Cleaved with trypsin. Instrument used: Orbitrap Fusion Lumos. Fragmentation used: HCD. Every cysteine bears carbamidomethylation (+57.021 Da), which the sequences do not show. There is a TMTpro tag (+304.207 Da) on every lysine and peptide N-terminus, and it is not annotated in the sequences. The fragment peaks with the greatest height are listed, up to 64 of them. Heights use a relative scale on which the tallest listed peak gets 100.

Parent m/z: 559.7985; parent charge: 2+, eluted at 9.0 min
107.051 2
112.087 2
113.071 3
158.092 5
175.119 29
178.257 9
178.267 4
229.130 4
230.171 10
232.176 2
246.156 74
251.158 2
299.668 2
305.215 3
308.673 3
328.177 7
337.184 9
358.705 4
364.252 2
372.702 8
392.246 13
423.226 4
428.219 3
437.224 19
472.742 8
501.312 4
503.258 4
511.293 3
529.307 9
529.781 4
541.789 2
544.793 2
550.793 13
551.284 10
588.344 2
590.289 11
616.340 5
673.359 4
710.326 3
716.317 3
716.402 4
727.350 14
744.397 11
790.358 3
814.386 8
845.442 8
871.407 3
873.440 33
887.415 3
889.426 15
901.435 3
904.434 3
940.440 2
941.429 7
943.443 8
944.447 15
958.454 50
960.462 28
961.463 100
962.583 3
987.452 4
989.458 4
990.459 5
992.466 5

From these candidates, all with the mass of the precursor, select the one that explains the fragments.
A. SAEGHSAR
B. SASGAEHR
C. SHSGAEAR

C

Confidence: high, 99%
Peak identities: 112.087 immonium R-NH3, 158.092 y1-NH3+, 175.119 y1+, 229.130 y2-NH3+, 246.156 y2+, 305.215 tag ion, 328.177 b4-H2O++, 337.184 b4++, 364.252 a1+, 372.702 b5++, 392.246 b1+, 437.224 b6++, 472.742 b7++, 501.312 a2+, 503.258 y5+, 511.293 b2-H2O+, 529.307 b2+, 550.793 p-H2O++, 551.284 p-NH3++, 588.344 a3+, 590.289 y6+, 616.340 b3+, 673.359 b4+, 710.326 y7-NH3+, 716.402 a5+, 727.350 y7+, 744.397 b5+, 845.442 a6+, 873.440 b6+